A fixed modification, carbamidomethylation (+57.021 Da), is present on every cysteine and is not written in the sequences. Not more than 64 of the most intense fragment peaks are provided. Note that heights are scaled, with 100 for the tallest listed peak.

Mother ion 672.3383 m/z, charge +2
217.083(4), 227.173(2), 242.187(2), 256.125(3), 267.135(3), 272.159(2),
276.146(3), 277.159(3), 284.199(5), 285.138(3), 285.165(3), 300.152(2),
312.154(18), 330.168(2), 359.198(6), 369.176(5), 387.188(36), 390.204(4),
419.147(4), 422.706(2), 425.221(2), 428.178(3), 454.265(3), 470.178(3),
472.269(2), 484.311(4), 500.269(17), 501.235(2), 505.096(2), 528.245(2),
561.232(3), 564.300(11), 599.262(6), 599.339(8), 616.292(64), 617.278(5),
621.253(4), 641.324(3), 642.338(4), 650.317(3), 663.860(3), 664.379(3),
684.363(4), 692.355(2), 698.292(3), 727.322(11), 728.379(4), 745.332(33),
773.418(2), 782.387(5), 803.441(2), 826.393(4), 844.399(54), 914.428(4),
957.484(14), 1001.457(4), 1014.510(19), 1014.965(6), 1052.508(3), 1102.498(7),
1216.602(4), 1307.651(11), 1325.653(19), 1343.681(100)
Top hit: DTLGIVEPENEK (99%)
Modifications: none | Chemical formula: C57H94N14O23 | Monoisotopic mass: 1342.6616 Da | Mass error: +0.3 ppm | Bonds covered: 7 of 11 | Order not shown by the fragments: D1-T2, P8-E9, N10-K12
Annotated peaks:
* 390.204 = y3 +NEK
* 616.292 = y5 +PE
* 745.332 = y6 +E
* 844.399 = y7 +V
* 422.706 = y7(2+)
* 957.484 = y8 +I
* 1014.510 = y9 +G
* 564.300 = y10(2+) +L
* 217.083 = b2 +DT
* 330.168 = b3 +L
* 387.188 = b4 +G
* 500.269 = b5 +I
* 599.339 = b6 +V
* 728.379 = b7 +E
* 501.235 = y4-H2O
* 599.262 = y5-NH3
* 727.322 = y6-H2O
* 826.393 = y7-H2O
* 312.154 = b3-H2O
* 369.176 = b4-H2O
* 272.159 = TLG internal
* 284.199 = LGI internal

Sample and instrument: The biological source of the sample is Saccharomyces cerevisiae. Conditions of this sample: strain: BY4741; material: isolated vacuoles; genotype: vps35 deletion; time: stationary phase. Digest: trypsin. Data were collected on timsTOF Pro.